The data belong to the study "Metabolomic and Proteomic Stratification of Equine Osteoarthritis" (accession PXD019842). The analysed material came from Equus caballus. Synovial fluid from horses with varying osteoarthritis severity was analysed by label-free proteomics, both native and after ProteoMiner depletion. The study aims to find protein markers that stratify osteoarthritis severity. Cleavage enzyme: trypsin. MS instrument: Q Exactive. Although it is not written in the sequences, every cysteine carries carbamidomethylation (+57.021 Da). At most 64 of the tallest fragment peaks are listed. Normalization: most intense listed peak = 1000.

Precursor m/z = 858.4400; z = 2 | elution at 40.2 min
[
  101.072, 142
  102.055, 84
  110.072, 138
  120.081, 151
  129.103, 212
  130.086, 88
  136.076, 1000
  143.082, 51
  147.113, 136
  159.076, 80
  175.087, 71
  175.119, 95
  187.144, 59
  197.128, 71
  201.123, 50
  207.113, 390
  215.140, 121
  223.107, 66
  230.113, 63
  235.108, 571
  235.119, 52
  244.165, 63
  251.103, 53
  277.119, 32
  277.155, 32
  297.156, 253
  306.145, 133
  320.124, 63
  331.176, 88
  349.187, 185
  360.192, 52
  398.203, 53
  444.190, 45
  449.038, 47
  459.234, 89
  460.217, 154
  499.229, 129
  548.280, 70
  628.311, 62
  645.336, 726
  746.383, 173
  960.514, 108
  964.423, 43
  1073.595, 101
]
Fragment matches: y1 +K = 147.113 | y2 +W[Oxidation] = 349.187 | y4 +AQ = 548.280 | y5 +P = 645.336 | y6 +T = 746.383 | y8 +TL = 960.514 | y9 +L = 1073.595 | b2 +YA = 235.108 | b3 +A = 306.145 | y1-H2O = 129.103 | y1-NH3 = 130.086 | y2-H2O = 331.176 | y3-H2O = 459.234 | y3-NH3 = 460.217 | y5-NH3 = 628.311 | a2 = 207.113 | internal AA = 143.082 | internal AS = 159.076 | internal LT-CO = 187.144 | internal LT-H2O = 197.128 | internal LT = 215.140 | internal SY-CO = 223.107 | internal AAS = 230.113 | internal SY = 251.103 | internal YL = 277.155 | internal PAQ = 297.156 | internal TPAQ = 398.203 | internal PAQW[Oxidation] = 499.229 | Q immonium = 101.072 | Y immonium = 136.076
Proposed sequence: YAASSYLTLTPAQW[Oxidation]K (prob. 0.90)
Monoisotopic mass: 1714.8566 Da; Intensity explained: 85%; Bond coverage: 9 of 14; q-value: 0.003; Taxon: Equus caballus; Residues the ladder does not order: Y1-A2, S4-Y6, T8-L9, A12-Q13